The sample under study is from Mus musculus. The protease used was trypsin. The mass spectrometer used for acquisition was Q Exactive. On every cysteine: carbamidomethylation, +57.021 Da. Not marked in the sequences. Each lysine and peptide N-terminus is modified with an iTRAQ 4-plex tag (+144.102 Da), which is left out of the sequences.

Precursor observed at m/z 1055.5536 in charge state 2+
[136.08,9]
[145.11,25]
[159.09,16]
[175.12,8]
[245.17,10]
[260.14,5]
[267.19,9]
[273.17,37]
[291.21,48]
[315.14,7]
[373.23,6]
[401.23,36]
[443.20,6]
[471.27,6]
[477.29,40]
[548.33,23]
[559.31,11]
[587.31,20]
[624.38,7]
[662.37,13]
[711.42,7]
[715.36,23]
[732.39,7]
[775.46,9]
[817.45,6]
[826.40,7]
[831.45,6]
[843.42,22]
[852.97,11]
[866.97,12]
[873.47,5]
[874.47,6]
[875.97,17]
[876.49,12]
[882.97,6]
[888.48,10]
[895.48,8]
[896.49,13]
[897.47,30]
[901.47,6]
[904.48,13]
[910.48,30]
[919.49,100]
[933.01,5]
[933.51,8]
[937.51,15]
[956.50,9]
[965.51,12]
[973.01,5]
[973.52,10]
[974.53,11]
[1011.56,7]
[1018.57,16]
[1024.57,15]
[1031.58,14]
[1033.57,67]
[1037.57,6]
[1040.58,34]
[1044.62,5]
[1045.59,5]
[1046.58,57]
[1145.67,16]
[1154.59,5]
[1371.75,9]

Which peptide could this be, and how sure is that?
QQWQQLYDTLNAWK [very strong]

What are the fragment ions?
136.08 (immonium Y) | 145.11 (whole tag) | 159.09 (immonium W) | 245.17 (a1+) | 273.17 (b1+) | 291.21 (y1+) | 315.14 (internal QW) | 373.23 (a2+) | 401.23 (b2+) | 443.20 (internal QWQ) | 477.29 (y2+) | 548.33 (y3+) | 559.31 (a3+) | 587.31 (b3+) | 662.37 (y4+) | 715.36 (b4+) | 775.46 (y5+) | 826.40 (b5-NH3+) | 843.42 (b5+) | 956.50 (b6+) | 973.52 (y7-H2O+) | 974.53 (y7-H2O+ 13C) | 1154.59 (y8+)

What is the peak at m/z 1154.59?
What appears at m/z 1154.59 is y8+, namely the last 8 residues (YDTLNAWK), charge 1+.

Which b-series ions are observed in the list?
b1, b2, b3, b4, b5 and b6.

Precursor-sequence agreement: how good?
The expected m/z is 1055.5516, making the error +1.9 ppm.

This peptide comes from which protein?
Eukaryotic translation initiation factor 3 subunit M (Eif3m, Q99JX4), residues 345 to 358.